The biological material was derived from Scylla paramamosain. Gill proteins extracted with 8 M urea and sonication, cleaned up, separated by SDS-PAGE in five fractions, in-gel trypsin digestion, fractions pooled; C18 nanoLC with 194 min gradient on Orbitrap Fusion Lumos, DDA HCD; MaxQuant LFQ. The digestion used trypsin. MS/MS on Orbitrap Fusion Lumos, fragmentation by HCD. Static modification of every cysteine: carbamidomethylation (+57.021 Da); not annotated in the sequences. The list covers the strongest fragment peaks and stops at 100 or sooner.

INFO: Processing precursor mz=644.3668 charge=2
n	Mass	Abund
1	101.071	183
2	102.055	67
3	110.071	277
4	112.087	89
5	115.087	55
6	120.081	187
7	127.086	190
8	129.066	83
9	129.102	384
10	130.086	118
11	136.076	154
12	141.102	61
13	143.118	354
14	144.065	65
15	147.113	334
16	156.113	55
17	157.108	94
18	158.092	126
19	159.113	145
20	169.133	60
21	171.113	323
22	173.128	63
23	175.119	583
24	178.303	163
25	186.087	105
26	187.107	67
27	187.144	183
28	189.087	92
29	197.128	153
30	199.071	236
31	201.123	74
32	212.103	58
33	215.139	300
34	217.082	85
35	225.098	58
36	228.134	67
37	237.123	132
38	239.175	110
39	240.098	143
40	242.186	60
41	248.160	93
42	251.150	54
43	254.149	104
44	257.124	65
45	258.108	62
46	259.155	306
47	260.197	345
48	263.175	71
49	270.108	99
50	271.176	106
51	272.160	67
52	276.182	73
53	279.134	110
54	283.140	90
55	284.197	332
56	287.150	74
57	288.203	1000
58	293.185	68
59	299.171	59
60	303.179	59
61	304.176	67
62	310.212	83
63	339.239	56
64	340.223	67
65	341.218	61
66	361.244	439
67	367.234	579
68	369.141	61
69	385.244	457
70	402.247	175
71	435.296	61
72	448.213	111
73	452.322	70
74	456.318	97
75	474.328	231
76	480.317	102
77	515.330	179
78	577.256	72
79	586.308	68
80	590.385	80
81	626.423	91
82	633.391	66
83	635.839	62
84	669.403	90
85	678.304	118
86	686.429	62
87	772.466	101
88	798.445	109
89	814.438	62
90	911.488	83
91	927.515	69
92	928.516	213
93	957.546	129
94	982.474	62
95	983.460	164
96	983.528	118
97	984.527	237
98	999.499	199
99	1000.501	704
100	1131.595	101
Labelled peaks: 147.113 -> y1+ +K, 248.160 -> y2+ +T, 633.391 -> y5+ +TLK[Carbamyl], 171.113 -> b2+ +GI, 299.171 -> b3+ +Q, 129.102 -> y1-H2O+, 130.086 -> y1-NH3+, 143.118 -> a2+, 271.176 -> a3+, 101.071 -> imm. Q, 102.055 -> imm. E
First choice: GIQQEVTLK[Carbamyl]TK (40%); or other (60%)
Observed mass: 1286.719 Da